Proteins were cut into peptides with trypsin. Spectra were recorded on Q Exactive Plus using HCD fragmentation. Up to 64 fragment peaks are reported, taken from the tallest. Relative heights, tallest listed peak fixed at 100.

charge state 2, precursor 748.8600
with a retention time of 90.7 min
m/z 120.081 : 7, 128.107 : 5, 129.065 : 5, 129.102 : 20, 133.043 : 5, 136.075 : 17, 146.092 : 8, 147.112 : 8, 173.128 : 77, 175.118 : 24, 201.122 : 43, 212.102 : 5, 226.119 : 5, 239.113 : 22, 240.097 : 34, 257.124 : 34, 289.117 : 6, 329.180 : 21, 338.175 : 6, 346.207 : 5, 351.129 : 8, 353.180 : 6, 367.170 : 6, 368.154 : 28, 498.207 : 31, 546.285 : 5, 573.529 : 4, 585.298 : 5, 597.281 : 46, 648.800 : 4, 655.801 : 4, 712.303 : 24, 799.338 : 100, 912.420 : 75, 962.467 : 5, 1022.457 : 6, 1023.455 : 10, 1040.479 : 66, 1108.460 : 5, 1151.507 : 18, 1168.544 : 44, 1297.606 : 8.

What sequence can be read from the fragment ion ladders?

The precursor sits at m/z 748.8600 with charge 2+, so the neutral mass is 1495.705 Da.

The y-ion series, read from the C-terminus, with a start of 19.018 (water plus a proton):
y1 175.118: +156.100 = R
y3 498.207: +323.089 = possibly C(+57.02) + Y (order not shown)
y4 597.281: +99.074 = V
y5 712.303: +115.022 = D
y6 799.338: +87.035 = S
y7 912.420: +113.082 = L/I
y8 1040.479: +128.059 = Q
y9 1168.544: +128.065 = Q
From the last y ion to the whole peptide (MH+): 328.17 = a gap, left open

From a start of one proton (1.007), the b ions read from the N-terminal end:
b2 201.122: +200.115 = possibly L/I + S, or T + V (order not shown)
b3 329.180: +128.058 = Q
b5 585.298: +256.118 = possibly Q + Q

Putting the steps together: <gap 200.115>QQQLSDV<gap 323.089>R. This is not a full sequence. Each L may be isoleucine.

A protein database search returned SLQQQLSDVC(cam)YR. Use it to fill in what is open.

- SL: calculated 200.116, observed 200.115
- C(cam)Y: calculated 323.094, observed 323.089
Calculated mass 1495.709 Da; observed 1495.705 Da.

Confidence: very strong, 99%
Peak labels:
133.043 → Imm-C(cam)
136.075 → Imm-Y
173.128 → a2
175.118 → y1
201.122 → b2
257.124 → int. QQ
329.180 → b3
498.207 → y3
585.298 → b5
597.281 → y4
648.800 → y10++
712.303 → y5
799.338 → y6
912.420 → y7
1022.457 → y8-H2O
1023.455 → y8-NH3
1040.479 → y8
1151.507 → y9-NH3
1168.544 → y9